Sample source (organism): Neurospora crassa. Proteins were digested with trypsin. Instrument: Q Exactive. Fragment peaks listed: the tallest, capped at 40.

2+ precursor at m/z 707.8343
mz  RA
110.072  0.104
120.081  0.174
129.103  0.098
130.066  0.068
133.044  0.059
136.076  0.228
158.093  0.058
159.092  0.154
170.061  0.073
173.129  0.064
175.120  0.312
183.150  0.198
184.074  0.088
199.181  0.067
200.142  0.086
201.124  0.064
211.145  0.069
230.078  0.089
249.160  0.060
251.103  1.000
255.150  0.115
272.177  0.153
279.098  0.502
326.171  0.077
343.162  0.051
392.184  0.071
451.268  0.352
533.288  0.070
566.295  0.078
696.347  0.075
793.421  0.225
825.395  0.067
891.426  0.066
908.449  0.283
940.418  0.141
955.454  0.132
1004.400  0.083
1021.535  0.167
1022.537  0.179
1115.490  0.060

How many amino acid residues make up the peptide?
Its length is 10 residues.

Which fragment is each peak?
175.120: y1; 451.268: y3; 566.295: y4; 955.454: y7; 1115.490: y8; 158.093: y1-NH3; 272.177: a2; 392.184: internal DYL; 133.044: imm(C(cam)); 136.076: imm(Y); 159.092: imm(W)

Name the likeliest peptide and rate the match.
WLC[Carbamidomethyl]PYEDYLR, 90%

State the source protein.
PHD transcription factor (NCU01238, Q1K818), residues 246 to 255.

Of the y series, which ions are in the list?
y1, y3, y4, y7 and y8.

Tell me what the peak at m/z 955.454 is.
Peak m/z 955.454 -> y7: the last 7 residues (PYEDYLR), charge 1+.

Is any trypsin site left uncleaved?
No missed cleavages.